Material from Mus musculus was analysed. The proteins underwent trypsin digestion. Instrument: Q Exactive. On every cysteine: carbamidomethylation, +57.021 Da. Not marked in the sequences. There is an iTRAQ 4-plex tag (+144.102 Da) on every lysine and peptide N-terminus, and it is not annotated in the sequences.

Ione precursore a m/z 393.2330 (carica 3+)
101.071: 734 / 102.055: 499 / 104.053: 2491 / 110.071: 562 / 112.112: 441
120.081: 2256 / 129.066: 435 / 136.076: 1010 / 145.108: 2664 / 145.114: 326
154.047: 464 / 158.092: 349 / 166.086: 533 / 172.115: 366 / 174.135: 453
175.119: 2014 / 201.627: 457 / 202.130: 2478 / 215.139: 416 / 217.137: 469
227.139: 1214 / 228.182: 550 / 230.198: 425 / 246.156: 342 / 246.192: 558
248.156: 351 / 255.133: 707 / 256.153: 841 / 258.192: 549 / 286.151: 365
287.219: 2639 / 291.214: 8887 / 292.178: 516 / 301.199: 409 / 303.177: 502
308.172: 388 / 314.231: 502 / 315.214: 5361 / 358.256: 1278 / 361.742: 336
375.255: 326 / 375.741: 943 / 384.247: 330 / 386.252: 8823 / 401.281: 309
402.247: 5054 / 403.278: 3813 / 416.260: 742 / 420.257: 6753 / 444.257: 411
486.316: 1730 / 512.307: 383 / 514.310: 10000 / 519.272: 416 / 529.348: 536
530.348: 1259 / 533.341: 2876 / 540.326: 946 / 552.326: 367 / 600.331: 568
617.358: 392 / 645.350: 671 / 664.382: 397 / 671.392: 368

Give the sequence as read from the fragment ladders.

The precursor ion at m/z 393.2330 carries charge 3+, so its neutral mass is 1176.677 Da.

From a start of water plus a proton (19.018), the y ions read from the C-terminal end:
y1 291.214: +272.196 = K(+144.10)
y2 420.257: +129.043 = E
y3 533.341: +113.084 = L/I
y4 664.382: +131.041 = M
MH+ exceeds the last y ion by 513.30, corresponding to unidentified residues

Take a proton (1.007) as the start and read the b series from the N-terminus:
b1 202.130: +201.123 = G with the terminal +144.10
b2 315.214: +113.084 = L/I
b3 386.252: +71.038 = A
b4 514.310: +128.058 = Q
b5 645.350: +131.040 = M
Gap between the last b ion and the whole peptide (MH+, less water): 514.32 = unidentified residues

It matches GIAQMLEK, which is 1176.678 Da by calculation. The ladders do not distinguish L from I.

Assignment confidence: very strong
Peak annotations: 101.07: immonium Q, 102.06: immonium E, 104.05: immonium M, 145.11: tag ion, 174.14: a1, 201.63: y2-H2O 2+, 202.13: b1, 287.22: a2, 291.21: y1, 315.21: b2, 358.26: a3, 386.25: b3, 402.25: y2-H2O, 420.26: y2, 486.32: a4, 514.31: b4, 533.34: y3, 617.36: a5, 645.35: b5, 664.38: y4